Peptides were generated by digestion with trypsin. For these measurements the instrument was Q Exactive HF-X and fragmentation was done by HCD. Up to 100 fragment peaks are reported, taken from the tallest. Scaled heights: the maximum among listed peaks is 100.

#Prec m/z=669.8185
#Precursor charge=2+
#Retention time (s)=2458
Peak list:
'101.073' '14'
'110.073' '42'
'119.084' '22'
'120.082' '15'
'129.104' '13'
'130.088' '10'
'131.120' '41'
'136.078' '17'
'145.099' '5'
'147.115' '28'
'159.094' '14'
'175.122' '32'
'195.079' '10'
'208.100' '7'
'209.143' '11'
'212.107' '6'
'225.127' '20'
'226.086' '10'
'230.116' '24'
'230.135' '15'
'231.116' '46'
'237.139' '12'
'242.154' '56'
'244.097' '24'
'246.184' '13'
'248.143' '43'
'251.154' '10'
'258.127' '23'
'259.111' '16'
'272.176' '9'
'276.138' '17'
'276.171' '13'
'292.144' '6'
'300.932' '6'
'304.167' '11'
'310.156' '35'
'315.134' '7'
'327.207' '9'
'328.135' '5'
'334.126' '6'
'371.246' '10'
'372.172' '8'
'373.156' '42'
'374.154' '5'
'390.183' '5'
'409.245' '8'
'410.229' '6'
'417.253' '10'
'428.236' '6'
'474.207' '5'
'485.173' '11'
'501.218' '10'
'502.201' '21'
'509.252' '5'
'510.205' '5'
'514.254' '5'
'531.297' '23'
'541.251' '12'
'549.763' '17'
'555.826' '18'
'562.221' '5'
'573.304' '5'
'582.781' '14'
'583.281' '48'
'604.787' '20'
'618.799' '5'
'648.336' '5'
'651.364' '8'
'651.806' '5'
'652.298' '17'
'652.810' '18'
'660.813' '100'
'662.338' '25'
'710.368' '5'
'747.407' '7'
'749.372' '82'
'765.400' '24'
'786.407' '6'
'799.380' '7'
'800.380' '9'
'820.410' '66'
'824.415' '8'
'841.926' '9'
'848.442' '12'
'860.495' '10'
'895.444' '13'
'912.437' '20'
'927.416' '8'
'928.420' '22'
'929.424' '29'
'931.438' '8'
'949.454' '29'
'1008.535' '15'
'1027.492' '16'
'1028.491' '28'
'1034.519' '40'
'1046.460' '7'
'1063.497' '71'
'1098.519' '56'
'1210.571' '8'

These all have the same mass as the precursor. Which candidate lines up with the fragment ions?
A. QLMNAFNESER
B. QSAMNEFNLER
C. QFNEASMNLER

C, i.e. QFNEASMNLER. Per candidate, the matched b and y ions number 4 for A, 5 for B and 12 for C.

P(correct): 0.99
Matched peaks:
  175.122 y1
  304.167 y2
  417.253 y3
  531.297 y4
  662.338 y5
  749.372 y6
  820.410 y7
  949.454 y8
  1063.497 y9
  1210.571 y10
  276.138 b2
  390.183 b3
  931.438 y8-H2O
  258.127 b2-H2O
  259.111 b2-NH3
  372.172 b3-H2O
  373.156 b3-NH3
  501.218 b4-H2O
  502.201 b4-NH3
  101.073 a1
  248.143 a2
  660.813 precursor-H2O²⁺
  315.134 int. NEA
  120.082 imm(F)